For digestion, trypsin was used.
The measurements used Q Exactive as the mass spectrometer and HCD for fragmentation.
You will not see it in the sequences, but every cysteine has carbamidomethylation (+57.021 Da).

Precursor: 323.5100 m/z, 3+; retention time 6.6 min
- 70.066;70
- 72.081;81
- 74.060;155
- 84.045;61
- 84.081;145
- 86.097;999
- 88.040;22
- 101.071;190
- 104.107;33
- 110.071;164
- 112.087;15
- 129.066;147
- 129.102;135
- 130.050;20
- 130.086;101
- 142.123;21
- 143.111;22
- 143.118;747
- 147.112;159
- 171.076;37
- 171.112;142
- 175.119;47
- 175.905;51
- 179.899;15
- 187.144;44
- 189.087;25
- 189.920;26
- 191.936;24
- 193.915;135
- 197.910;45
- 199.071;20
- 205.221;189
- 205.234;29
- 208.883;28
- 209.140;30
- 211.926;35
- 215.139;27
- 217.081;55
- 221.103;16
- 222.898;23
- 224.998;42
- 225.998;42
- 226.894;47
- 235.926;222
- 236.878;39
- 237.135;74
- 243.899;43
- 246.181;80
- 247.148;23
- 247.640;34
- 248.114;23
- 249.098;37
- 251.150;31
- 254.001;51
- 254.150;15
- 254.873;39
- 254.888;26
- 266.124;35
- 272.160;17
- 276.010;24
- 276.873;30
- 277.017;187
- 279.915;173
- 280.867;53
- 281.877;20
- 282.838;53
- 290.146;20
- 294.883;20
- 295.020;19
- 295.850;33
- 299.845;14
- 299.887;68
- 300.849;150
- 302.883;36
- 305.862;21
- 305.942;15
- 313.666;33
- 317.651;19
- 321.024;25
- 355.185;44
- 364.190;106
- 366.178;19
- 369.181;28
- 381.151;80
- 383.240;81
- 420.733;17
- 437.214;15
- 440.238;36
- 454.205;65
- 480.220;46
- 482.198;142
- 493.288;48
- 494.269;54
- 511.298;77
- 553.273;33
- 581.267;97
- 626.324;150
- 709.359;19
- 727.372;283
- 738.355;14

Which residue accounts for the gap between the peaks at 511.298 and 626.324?
They sit 115.026 apart, and that matches aspartate (D) (residue mass 115.027).

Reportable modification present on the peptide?
Negative.

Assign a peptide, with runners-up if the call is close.
AGLTDQHVK (confidence 99%)

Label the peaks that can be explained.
{"y1": 147.112, "y1(2+)": 74.060, "y2": 246.181, "y3": 383.240, "y4": 511.298, "y5": 626.324, "y5(2+)": 313.666, "y6": 727.372, "y6(2+)": 364.190, "y7(2+)": 420.733, "b2": 129.066, "y1-18": 129.102, "y1-17": 130.086, "y4-18": 493.288, "y4-17": 494.269, "y4-17(2+)": 247.640, "y6-18": 709.359, "y6-18(2+)": 355.185, "y8-18(2+)": 440.238, "a2": 101.071, "internal-GLT-18": 254.150, "internal-GLT": 272.160, "internal-DQH": 381.151, "internal-DQHV": 480.220, "internal-TDQH": 482.198, "imm(V)": 72.081, "imm(Q-17)": 84.045, "imm(K-17)": 84.081, "imm(L/I)": 86.097, "imm(D)": 88.040, "imm(H)": 110.071}